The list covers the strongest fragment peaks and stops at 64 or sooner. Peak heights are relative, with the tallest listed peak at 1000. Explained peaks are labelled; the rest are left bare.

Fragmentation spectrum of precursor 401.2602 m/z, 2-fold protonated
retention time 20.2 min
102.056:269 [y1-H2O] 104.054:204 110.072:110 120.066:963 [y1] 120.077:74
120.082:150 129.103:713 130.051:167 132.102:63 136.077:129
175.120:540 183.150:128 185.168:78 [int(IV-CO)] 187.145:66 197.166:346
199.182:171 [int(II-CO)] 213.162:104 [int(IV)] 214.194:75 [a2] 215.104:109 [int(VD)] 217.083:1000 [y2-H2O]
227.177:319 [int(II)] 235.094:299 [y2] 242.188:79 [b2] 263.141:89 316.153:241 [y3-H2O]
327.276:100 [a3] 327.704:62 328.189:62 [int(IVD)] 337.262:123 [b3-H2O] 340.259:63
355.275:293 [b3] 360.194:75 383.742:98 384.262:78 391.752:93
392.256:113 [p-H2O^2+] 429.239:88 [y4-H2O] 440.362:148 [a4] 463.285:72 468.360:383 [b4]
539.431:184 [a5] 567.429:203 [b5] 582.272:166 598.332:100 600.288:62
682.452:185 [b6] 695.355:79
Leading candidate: KIIIVDT - 95%
Modifications: none; Monoisotopic mass: 800.5008 Da; Precursor mass error: +6.3 ppm; Intensity explained: 60%; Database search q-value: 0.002; Precursor neutral mass: 800.506 Da; Termini: one end was not made by the enzyme; Residues the ladder does not order: K1-I2

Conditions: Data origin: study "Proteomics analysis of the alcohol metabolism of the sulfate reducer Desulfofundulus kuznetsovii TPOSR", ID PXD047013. Species: Desulfofundulus sp. TPOSR. Conditions of this sample: strain: TPOSR (DSM 110707); genome: GCF_011393055.1; material: cells; treatment: methanol (20 mM) as electron donor; time: mid-exponential phase. Peptides were produced with trypsin as the protease. Fragment spectra were generated by HCD and measured on Orbitrap Exploris 480.